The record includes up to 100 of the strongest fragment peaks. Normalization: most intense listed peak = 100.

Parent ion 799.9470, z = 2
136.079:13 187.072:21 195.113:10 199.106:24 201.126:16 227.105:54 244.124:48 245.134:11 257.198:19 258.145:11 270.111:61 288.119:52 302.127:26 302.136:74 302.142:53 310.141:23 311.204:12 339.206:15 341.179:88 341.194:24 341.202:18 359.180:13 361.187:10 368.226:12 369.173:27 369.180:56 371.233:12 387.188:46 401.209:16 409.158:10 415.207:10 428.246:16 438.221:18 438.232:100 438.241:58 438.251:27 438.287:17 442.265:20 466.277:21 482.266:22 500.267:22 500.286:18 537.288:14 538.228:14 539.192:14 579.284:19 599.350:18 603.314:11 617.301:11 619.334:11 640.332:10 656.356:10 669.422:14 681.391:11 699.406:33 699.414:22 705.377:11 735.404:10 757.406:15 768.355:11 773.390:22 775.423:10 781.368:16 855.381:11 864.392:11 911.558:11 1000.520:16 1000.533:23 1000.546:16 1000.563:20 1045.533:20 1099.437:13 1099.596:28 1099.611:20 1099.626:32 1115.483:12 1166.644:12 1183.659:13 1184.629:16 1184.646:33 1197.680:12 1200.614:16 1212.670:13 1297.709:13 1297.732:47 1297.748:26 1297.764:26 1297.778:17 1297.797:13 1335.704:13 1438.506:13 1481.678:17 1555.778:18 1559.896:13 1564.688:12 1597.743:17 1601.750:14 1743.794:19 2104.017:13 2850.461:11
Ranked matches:
1) ADTVIVGTVKAELPEG 99%
Modifications: none
Theoretical neutral mass: 1597.8563 Da
Matched intensity: 29%
Bonds covered: 9 of 15
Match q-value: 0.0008
From protein: Tumor necrosis factor receptor superfamily member 8 (TNFRSF8, P28908)
Neutral mass: 1597.879 Da
Peak assignments:
302.14 y3
415.21 y4
1000.53 y10
1099.60 y11
1212.67 y12
187.07 b2
288.12 b3
387.19 b4
500.27 b5
599.35 b6
656.36 b7
757.41 b8
1184.65 b12
1297.73 b13
270.11 b3-H2O
369.18 b4-H2O
482.27 b5-H2O
1166.64 b12-H2O
258.15 internal-VGT
371.23 internal-IVGT
428.25 internal-VKAE
442.27 internal-KAEL

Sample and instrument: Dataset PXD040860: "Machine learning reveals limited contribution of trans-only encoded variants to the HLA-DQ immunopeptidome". Source organism: Homo sapiens. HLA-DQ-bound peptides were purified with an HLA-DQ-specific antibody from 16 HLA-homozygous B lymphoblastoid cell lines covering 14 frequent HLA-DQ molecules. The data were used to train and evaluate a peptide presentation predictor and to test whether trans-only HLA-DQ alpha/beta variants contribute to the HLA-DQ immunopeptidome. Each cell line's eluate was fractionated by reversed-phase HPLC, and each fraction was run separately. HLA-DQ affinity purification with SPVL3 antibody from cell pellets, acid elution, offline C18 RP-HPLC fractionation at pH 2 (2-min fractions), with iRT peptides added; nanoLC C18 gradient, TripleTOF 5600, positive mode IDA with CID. Experimental condition: run type: fraction series; strain: IHW09061; material: HLA-homozygous B lymphoblastoid cells; medium: RPMI with 15% fetal bovine serum and sodium pyruvate; extract: HLA-DQ-bound peptides (SPVL3 antibody affinity eluate); fraction: RP-HPLC fraction 21. Protease treatment was omitted before the peptides were measured. These spectra were measured on TripleTOF 5600.